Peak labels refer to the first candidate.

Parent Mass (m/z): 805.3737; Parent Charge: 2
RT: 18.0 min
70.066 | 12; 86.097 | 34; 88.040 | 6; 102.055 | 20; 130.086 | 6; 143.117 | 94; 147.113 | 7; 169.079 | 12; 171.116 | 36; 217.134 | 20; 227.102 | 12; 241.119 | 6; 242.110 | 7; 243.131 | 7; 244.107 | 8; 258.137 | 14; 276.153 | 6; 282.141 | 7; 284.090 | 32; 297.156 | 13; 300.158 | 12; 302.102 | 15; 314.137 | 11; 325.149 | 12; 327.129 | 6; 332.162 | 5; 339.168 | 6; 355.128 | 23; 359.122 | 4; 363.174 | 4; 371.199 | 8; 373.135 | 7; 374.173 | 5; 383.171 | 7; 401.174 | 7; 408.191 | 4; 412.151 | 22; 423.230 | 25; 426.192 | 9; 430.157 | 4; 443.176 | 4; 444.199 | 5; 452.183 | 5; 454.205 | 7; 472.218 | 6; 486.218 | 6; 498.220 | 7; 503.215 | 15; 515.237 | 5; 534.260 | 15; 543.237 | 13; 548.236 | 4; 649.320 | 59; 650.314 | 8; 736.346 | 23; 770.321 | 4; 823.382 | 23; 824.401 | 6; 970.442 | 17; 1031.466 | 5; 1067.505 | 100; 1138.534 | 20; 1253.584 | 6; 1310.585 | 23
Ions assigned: 147.113 -> y1 +K | 276.153 -> y2 +E | 423.230 -> y3 +F | 649.320 -> y5 +PE | 736.346 -> y6 +S | 823.382 -> y7 +S | 970.442 -> y8 +F | 1067.505 -> y9 +P | 534.260 -> y9^2+ | 1138.534 -> y10 +A | 1253.584 -> y11 +D | 1310.585 -> y12 +G | 171.116 -> b2 +GL | 300.158 -> b3 +E | 472.218 -> b5 +GD | 543.237 -> b6 +A | 130.086 -> y1-NH3 | 258.137 -> y2-H2O | 282.141 -> b3-H2O | 339.168 -> b4-H2O | 454.205 -> b5-H2O | 143.117 -> a2 | 227.102 -> int(PE) | 243.131 -> int(LE) | 284.090 -> int(EGD-H2O) | 302.102 -> int(EGD) | 314.137 -> int(SPE) | 332.162 -> int(PFS) | 373.135 -> int(EGDA) | 374.173 -> int(PEF) | 503.215 -> int(PEFE) | 70.066 -> imm. P | 86.097 -> imm. L/I | 88.040 -> imm. D | 102.055 -> imm. E | 650.314 -> y5 M+1
Top candidate: GLEGDAPFSSPEFEK
Match confidence: almost certain, 99%
Calculated mass: 1608.7308 Da
Share of listed intensity explained: 76%
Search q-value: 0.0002
Observed mass: 1608.733 Da
Specificity: one end was not made by the enzyme
Order taken from the database: G1-L2, P11-E12

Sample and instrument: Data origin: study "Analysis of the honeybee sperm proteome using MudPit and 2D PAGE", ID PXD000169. Source organism: Apis mellifera. Proteins were subjected to digestion with trypsin.